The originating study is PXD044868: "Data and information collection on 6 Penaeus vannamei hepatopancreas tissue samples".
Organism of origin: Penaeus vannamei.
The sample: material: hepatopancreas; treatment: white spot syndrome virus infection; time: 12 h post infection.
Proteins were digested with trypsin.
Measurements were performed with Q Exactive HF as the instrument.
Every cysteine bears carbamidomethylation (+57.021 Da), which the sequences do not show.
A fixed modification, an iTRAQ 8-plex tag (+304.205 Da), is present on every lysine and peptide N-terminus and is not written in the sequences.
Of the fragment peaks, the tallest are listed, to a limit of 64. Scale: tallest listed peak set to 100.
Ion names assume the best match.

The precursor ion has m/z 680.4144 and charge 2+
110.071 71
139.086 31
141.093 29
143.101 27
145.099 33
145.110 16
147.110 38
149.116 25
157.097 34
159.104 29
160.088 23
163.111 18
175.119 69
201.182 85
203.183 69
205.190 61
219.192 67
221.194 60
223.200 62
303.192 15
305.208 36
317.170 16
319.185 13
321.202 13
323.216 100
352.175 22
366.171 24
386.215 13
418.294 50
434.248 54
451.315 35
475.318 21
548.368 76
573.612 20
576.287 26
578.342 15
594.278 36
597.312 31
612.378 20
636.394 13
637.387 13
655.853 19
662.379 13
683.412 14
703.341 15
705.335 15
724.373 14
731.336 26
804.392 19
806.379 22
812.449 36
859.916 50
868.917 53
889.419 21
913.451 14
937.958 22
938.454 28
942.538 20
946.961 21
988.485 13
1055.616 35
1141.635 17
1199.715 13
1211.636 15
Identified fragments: Imm-H = 110.071 | b1 = 418.294 | y5-H2O(2+) = 434.248 | y1 = 451.315 | b2 = 475.318 | y2 = 548.368 | b3 = 612.378 | b4 = 683.412 | b5 = 812.449 | y6 = 942.538
Likeliest peptide: LGHAEPK
Chance of being right: 95%
PTMs: only the fixed ones | Calculated mass: 1358.8132 Da | Precursor mass error: +0.8 ppm | Explained intensity: 20% | Cleavages seen: 6 of 6 | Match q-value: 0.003 | Taxon: Penaeus vannamei | Residues the ladder does not order: none